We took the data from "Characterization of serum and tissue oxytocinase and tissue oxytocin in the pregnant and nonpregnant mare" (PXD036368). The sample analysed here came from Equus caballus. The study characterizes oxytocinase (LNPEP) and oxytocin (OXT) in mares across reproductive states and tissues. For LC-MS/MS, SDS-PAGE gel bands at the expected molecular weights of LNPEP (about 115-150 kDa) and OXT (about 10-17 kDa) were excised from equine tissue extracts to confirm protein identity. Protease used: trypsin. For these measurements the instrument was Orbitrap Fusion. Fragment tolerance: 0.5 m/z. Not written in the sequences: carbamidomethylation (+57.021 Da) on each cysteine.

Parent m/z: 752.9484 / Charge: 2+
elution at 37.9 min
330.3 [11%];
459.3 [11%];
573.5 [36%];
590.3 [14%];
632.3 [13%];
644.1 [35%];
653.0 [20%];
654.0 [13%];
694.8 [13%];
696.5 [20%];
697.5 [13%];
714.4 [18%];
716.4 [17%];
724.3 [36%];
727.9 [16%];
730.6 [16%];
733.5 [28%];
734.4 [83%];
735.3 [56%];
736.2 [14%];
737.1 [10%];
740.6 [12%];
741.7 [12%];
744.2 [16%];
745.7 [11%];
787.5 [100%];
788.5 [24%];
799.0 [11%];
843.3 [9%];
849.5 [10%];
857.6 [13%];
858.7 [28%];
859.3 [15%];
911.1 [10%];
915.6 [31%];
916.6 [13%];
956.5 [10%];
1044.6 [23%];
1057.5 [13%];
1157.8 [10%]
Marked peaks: y7 (787.5), y8 (915.6), y9 (1044.6), y10 (1157.8), y11 2+ (653.0), y12 2+ (696.5), b5 (590.3), y11-H2O 2+ (644.1), b3-H2O (330.3), precursor-H2O 2+ (744.2), y7 M+1 (788.5), y8 M+1 (916.6)
Peptide call: ISFLEKPVLGFVR [firm]
Chemical formula: C73H117N17O17
Error: +0.6 ppm
Matched intensity: 37%
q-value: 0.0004
From protein: Anion exchange protein (SLC4A1, Q2Z1P9)
Species: Equus caballus
Measured neutral mass: 1503.882 Da
Order taken from the database: P7-R13